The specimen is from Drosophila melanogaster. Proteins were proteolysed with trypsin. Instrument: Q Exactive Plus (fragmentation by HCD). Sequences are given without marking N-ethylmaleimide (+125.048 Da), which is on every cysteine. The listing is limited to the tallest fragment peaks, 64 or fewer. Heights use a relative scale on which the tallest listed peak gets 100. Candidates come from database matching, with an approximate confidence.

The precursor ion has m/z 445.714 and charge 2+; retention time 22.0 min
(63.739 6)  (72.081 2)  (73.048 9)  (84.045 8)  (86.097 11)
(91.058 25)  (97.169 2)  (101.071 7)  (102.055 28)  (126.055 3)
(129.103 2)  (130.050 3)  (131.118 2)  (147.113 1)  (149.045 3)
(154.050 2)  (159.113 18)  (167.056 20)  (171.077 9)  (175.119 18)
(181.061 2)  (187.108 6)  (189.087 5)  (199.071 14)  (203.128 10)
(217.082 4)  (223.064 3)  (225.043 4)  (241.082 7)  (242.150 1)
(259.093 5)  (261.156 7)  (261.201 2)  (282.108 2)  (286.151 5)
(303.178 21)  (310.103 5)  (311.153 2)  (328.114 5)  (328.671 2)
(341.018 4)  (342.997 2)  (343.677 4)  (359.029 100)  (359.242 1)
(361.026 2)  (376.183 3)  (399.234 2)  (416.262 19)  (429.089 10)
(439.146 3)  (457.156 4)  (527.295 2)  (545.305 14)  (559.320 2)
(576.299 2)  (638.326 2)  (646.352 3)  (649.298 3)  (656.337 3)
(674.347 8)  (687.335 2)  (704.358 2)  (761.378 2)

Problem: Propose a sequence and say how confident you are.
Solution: ESEELQR
Match probability: 0.90
Other candidates: none

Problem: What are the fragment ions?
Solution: 84.045 -> imm. E-H2O; 86.097 -> imm. L/I; 101.071 -> imm. Q; 102.055 -> a1+; 175.119 -> y1+; 189.087 -> a2+; 199.071 -> b2-H2O+; 217.082 -> b2+; 286.151 -> y2-NH3+; 303.178 -> y2+; 328.114 -> b3-H2O+; 328.671 -> y5-H2O++; 399.234 -> y3-NH3+; 416.262 -> y3+; 457.156 -> b4-H2O+; 527.295 -> y4-H2O+; 545.305 -> y4+; 656.337 -> y5-H2O+; 674.347 -> y5+; 761.378 -> y6+

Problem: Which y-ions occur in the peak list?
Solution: y1, y2, y3, y4, y5 and y6.

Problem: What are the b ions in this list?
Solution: b2.

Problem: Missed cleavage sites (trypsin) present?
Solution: None present.

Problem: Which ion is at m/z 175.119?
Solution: At m/z 175.119: y1+, corresponding to the last residue (R), charge 1+.